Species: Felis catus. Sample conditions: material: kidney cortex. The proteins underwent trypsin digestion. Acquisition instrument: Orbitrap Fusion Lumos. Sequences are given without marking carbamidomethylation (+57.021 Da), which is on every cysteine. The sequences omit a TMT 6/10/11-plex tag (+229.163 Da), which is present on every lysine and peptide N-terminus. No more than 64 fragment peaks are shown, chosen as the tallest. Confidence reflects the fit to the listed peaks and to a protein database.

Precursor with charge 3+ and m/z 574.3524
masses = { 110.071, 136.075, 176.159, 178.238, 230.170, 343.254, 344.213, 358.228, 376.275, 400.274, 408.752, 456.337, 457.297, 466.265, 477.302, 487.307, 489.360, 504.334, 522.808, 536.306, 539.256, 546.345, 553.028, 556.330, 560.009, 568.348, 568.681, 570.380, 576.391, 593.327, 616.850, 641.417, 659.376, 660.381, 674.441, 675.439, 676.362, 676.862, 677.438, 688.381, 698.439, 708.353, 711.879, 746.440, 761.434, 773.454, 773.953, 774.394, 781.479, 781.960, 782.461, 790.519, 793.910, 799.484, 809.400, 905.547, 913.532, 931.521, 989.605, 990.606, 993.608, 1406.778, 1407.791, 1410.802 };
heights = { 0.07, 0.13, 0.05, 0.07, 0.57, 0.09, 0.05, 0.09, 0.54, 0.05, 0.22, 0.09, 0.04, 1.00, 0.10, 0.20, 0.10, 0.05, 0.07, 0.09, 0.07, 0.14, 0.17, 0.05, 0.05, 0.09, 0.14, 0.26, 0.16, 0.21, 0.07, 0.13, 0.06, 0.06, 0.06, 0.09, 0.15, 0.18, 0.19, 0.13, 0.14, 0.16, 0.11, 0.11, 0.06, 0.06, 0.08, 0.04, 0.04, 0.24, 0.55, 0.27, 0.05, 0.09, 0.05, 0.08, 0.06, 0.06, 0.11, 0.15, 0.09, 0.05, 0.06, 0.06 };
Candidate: NKDDITSLK
Probability correct: 0.99
Formula: C67[13C]12H136N15[15N]3O23
Calculated monoisotopic mass: 1720.0339 Da
Mass error: +0.8 ppm
Intensity explained: 40%
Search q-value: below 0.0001
Species: Felis catus
Order not fixed by the main ion series: K2-D3
Matched peaks: 376.28 is y1 | 489.36 is y2 | 576.39 is y3 | 677.44 is y4 | 790.52 is y5 | 905.55 is y6 | 344.21 is b1 | 408.75 is b3++ | 931.52 is b4 | 466.27 is b4++ | 522.81 is b5++ | 616.85 is b7++ | 568.35 is parent-H2O+++ | 568.68 is parent-NH3+++ | 230.17 is whole tag